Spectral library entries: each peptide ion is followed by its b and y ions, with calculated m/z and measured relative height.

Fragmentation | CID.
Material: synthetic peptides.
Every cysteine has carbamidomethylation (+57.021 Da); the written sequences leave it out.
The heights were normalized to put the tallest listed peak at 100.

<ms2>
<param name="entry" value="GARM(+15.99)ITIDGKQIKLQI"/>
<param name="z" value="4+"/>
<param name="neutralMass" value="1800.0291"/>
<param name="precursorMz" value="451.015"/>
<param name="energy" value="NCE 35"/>
<mass_to_charge>578.358 521.816 323.671 309.871 435.792 628.882 371.745 464.303 545.286 437.726 385.908 380.213 432.202 650.856 419.591 646.334 273.147 614.424 530.284 501.340 771.445 434.240 594.314 373.245 348.213 582.010 260.160 742.482 685.424 466.237 132.102 759.418 216.605 129.066 396.545 285.167 476.938 251.173 714.903 874.445 143.087 931.467 290.864 927.599 1059.562 835.475 1042.625</mass_to_charge>
<ab>100 57 51 49 33 29 23 18 15 15 14 13 12 10 10 8 8 7 7 7 5 4 3 3 2 2 2 2 2 2 2 1 1 1 1 1 1 1 1 1 1 1 1 1 1 1 1</ab>
<ion>"y10^2+" "y9^2+" "b6^2+" "y8^3+" "y7^2+" "y11^2+" "y6^2+" "y8^2+" "b5" "b8^2+" "y10^3+" "b7^2+" "b4" "b12^2+" "y11^3+" "b6" "b5^2+" "y5" "b10^2+" "y4" "b14^2+" "b12^3+" "b11^2+" "y3" "y9^3+" "y15^3+" "y2" "y6" "y12^2+" "b9^2+" "y1" "b7" "b4^2+" "b2" "b11^3+" "b3" "b13^3+" "y4^2+" "b13^2+" "b8" "b3^2+" "b9" "y7^3+" "y8" "b10" "b15^2+" "y9"</ion>
</ms2>

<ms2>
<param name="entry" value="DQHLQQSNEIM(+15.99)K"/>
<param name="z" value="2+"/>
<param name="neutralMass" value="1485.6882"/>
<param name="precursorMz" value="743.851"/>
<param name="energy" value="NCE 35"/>
<mass_to_charge>622.294 622.309 686.338 670.799 1106.551 993.467 381.152 865.408 494.236 1080.470 1193.555 837.385 650.318 540.739 536.275 407.232 497.237 737.350 1243.610 1340.590 369.179 476.218 244.093 750.353 294.148 433.208 951.428 1371.669</mass_to_charge>
<ab>100 100 65 44 34 28 26 24 23 18 17 15 12 11 11 10 10 9 8 8 7 5 5 3 3 2 2 1</ab>
<ion>"b5" "y10^2+" "y11^2+" "b11^2+" "y9" "y8" "b3" "y7" "b4" "b9" "b10" "b7" "y5" "b9^2+" "y4" "y3" "y8^2+" "y6" "y10" "b11" "y6^2+" "b8^2+" "b2" "b6" "y2" "y7^2+" "b8" "y11"</ion>
</ms2>

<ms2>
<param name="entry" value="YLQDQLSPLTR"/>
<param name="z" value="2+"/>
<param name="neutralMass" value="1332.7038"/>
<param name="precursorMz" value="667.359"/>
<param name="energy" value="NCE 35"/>
<mass_to_charge>573.336 486.303 520.240 686.420 929.505 761.383 848.415 529.285 814.478 1057.564 648.299 1058.552 405.213 277.155 585.828 1159.599 276.167 389.251 945.468 1170.648 465.256 287.171 343.713</mass_to_charge>
<ab>100 94 49 48 43 40 37 32 22 21 19 12 9 8 7 5 4 2 1 1 1 1 1</ab>
<ion>"y5" "y4" "b4" "y6" "y8" "b6" "b7" "y9^2+" "y7" "y9" "b5" "b9" "b3" "b2" "y10^2+" "b10" "y2" "y3" "b8" "y10" "y8^2+" "y5^2+" "y6^2+"</ion>
</ms2>

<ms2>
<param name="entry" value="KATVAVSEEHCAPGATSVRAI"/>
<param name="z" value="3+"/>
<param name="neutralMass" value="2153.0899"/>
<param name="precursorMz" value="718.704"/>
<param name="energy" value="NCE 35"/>
<mass_to_charge>871.500 1013.505 642.306 570.361 942.537 620.317 792.875 877.928 842.410 977.986 646.388 436.253 526.772 545.341 458.243 458.309 1102.567 898.436 915.478 976.486 657.393 774.447 786.436 927.462 805.386 471.293 471.772 754.862 848.902 329.200 1052.537 359.216 359.240 400.255 1012.005 285.684 1283.605 1239.626 1368.669 236.150 301.187 273.174 1212.568 1584.744 1508.716 1683.812</mass_to_charge>
<ab>100 62 48 42 23 22 22 20 18 18 16 15 14 14 13 13 12 11 10 10 9 9 9 9 7 7 7 6 6 6 6 5 5 5 4 4 4 2 2 1 1 1 1 1 1 1</ab>
<ion>"y9" "y20^2+" "b12^2+" "b6" "y10" "y12^2+" "y15^2+" "y17^2+" "y16^2+" "y19^2+" "y6" "y9^2+" "b10^2+" "y5" "b9^2+" "y4" "y11" "b18^2+" "b9" "b19^2+" "b7" "y8" "b8" "y18^2+" "b16^2+" "b5" "y10^2+" "b15^2+" "b17^2+" "b7^2+" "b10" "y7^2+" "y3" "b4" "b20^2+" "b6^2+" "b12" "y12" "y13" "b5^2+" "b3" "y5^2+" "b11" "y15" "b15" "y16"</ion>
</ms2>